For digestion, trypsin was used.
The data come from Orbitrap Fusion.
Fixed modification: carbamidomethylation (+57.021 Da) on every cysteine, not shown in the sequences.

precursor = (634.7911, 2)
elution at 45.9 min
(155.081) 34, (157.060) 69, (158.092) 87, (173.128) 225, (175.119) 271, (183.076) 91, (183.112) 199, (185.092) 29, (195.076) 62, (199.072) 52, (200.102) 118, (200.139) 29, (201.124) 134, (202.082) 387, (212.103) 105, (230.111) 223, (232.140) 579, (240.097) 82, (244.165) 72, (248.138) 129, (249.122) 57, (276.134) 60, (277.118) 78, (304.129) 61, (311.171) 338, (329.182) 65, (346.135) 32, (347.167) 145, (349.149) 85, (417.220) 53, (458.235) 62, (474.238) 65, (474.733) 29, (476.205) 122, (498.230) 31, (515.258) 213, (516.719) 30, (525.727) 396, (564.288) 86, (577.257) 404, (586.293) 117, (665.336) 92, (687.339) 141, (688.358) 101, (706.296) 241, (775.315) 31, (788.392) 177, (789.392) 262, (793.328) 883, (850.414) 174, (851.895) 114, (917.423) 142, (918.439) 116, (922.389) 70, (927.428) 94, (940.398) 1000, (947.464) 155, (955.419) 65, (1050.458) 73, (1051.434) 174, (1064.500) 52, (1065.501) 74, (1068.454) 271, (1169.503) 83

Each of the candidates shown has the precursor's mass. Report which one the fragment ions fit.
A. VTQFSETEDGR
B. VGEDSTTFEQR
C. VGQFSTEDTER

Answer: A

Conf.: firm
Ions assigned: 158.092 is y1-17, 173.128 is a2, 175.119 is y1, 183.112 is b2-18, 201.124 is b2, 212.103 is internal TQ-18, 230.111 is internal TQ, 232.140 is y2, 248.138 is internal QF-28, 276.134 is internal QF, 311.171 is b3-18, 329.182 is b3, 347.167 is y3, 458.235 is b4-18, 476.205 is y4, 525.727 is y9-18^2, 577.257 is y5, 706.296 is y6, 775.315 is y7-18, 793.328 is y7, 922.389 is y8-18, 940.398 is y8, 1050.458 is y9-18, 1051.434 is y9-17, 1068.454 is y9, 1169.503 is y10
Probable co-eluting peptide: SNFETTAGPGER, 2+, precursor 633.29. Ions: 202.082 is b2, 349.149 is b3, 515.258 is y5, 586.293 is y6, 687.339 is y7, 788.392 is y8, 917.423 is y9, 1064.500 is y10